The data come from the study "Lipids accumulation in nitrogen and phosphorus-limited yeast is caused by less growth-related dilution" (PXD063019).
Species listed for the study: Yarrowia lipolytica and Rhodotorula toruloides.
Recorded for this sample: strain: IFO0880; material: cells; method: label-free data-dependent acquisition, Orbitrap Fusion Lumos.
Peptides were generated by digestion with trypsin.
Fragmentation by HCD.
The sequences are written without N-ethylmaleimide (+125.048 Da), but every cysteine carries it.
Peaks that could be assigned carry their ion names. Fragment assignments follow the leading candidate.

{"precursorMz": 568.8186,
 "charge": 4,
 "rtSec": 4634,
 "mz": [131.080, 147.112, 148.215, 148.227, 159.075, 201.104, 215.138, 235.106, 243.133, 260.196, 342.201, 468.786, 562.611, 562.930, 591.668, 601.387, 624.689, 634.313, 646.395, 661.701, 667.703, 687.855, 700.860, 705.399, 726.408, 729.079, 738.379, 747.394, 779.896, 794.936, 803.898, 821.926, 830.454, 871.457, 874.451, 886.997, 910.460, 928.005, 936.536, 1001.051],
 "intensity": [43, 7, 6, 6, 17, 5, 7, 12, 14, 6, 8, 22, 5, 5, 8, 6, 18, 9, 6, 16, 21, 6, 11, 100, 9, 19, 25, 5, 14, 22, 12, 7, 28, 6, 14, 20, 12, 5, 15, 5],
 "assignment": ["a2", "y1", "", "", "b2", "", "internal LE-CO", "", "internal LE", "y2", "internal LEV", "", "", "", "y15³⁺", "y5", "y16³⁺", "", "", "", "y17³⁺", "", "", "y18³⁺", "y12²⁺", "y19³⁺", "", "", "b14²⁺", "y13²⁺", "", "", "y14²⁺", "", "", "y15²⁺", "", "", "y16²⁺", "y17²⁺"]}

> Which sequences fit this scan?
* SALEVIAHRPPEEEIEVLLK 99%

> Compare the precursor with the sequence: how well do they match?
From the calculated m/z, 568.8191, an error of -0.9 ppm follows.